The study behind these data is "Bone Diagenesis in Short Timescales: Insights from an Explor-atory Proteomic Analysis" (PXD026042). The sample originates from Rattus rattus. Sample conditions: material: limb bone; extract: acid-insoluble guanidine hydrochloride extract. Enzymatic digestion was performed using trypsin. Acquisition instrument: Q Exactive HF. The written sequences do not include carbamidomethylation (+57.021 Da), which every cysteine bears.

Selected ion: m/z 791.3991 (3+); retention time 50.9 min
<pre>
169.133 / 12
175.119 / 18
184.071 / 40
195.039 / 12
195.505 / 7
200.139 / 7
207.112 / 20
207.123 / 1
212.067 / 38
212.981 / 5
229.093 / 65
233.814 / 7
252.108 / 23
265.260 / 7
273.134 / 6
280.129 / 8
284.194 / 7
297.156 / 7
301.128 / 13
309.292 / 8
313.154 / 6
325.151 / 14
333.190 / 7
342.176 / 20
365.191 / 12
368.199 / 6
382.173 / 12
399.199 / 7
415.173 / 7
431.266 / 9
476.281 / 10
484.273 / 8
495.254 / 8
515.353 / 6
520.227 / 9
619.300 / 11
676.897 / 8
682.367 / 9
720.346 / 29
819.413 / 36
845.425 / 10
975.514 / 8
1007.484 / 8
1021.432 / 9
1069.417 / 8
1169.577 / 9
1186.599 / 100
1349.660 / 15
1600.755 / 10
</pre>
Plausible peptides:
1) NNLGLFINHYPNGVVTVNCAR (99%)
Mods: only the fixed ones; Chemical formula: C104H162N32O30S; Monoisotopic mass: 2371.1855 Da; Precursor error: -4.2 ppm; Cleavages seen: 11 of 20; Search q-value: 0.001; Measured neutral mass: 2371.175 Da
Ion assignments: 175.119 is y1 | 520.227 is y4 | 619.300 is y5 | 720.346 is y6 | 819.413 is y7 | 1349.660 is y12 | 1600.755 is y14 | 229.093 is b2 | 342.176 is b3 | 399.199 is b4 | 1186.599 is b10 | 252.108 is y4-17^2+ | 212.067 is b2-17 | 325.151 is b3-17 | 382.173 is b4-17 | 495.254 is b5-17 | 1169.577 is b10-17 | 273.134 is internal HY-28 | 284.194 is internal LGL | 301.128 is internal HY | 365.191 is internal INH | 415.173 is internal NHY | 431.266 is internal LGLF